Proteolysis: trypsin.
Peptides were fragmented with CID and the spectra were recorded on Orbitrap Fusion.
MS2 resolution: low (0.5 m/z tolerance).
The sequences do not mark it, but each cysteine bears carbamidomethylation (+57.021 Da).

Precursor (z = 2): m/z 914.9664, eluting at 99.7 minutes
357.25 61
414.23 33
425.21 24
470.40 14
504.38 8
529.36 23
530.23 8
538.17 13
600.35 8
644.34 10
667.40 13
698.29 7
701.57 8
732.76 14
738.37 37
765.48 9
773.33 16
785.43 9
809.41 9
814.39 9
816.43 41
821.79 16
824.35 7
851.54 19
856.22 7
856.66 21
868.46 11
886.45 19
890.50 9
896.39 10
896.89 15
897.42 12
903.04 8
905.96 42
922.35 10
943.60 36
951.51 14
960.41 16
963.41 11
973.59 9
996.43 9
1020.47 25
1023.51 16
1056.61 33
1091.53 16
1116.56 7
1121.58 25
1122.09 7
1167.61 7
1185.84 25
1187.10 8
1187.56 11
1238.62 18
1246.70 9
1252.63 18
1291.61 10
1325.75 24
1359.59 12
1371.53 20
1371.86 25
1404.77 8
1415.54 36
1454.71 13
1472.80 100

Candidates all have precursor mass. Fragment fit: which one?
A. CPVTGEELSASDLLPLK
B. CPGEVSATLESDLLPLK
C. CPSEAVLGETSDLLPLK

CPVTGEELSASDLLPLK, labeled A. In terms of matched b and y ions, the counts are 16 for A, 10 for B and 12 for C.

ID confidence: confident, 99%
Annotation: 470.40 -> y_4; 698.29 -> y_6; 785.43 -> y_7; 856.66 -> y_8; 943.60 -> y_9; 1056.61 -> y_10; 1185.84 -> y_11; 1371.86 -> y_13; 1472.80 -> y_14; 644.34 -> b_6; 773.33 -> b_7; 886.45 -> b_8; 973.59 -> b_9; 1246.70 -> b_12; 1359.59 -> b_13; 1167.61 -> y_11-H2O; 868.46 -> b_8-H2O; 1454.71 -> b_14-H2O; 357.25 -> y_3 or b_3; 905.96 -> prec-H2O²⁺